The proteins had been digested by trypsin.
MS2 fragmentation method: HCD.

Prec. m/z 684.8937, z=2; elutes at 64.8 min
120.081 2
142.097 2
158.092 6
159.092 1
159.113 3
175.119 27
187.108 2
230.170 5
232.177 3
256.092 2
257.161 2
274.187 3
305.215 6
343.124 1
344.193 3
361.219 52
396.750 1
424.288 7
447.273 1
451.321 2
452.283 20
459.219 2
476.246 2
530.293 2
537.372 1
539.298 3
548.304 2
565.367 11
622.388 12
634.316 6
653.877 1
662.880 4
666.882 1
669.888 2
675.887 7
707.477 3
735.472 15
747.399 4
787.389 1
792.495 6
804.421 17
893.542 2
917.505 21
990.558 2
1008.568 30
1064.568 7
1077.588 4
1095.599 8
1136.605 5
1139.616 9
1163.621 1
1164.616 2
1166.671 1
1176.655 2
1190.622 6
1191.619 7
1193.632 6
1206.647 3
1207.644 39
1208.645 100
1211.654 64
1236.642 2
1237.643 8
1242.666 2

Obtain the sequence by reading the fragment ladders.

Neutral mass 1367.773 Da (precursor m/z 684.8937, 2+).

y series, C-terminal residue first, counted from water plus a proton (19.018):
y1 175.119: +156.101 = R
y2 274.187: +99.068 = V
y3 361.219: +87.032 = S
y4 476.246: +115.027 = D
y6 634.316: +158.070 = maybe A + S, or G + T; order not shown
y7 747.399: +113.083 = L/I
y8 804.421: +57.022 = G
y9 917.505: +113.084 = L/I
Difference between MH+ and the last y ion: 451.28 = F with the terminal +304.21

b series, read from the N-terminus, starting from a proton (1.007):
b1 452.283: +451.276 = F with the terminal +304.21
b2 565.367: +113.084 = L/I
b3 622.388: +57.021 = G
b4 735.472: +113.084 = L/I
b5 792.495: +57.023 = G
b6 893.542: +101.047 = T
b7 1008.568: +115.026 = D
b8 1095.599: +87.031 = S
Difference between MH+ less water and the last b ion: 255.17 = maybe R + V; order not shown

The matched peptide reads [TMTpro]-FLGLGTDSVR and has a calculated mass of 1367.773 Da. The masses do not tell L from I, so that choice is not read from the ladders.

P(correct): 99%
Peak labels:
175.12  y1
274.19  y2
361.22  y3
476.25  y4
634.32  y6
747.40  y7
804.42  y8
917.51  y9
452.28  b1
565.37  b2
622.39  b3
735.47  b4
792.50  b5
893.54  b6
1008.57  b7
1095.60  b8
158.09  y1-NH3
257.16  y2-NH3
344.19  y3-NH3
459.22  y4-NH3
787.39  y8-NH3
990.56  b7-H2O
1077.59  b8-H2O
1176.66  b9-H2O
424.29  a1
537.37  a2
707.48  a4
675.89  prec-H2O++
159.11  SV-CO internal
187.11  SV internal
120.08  immonium F
305.22  whole tag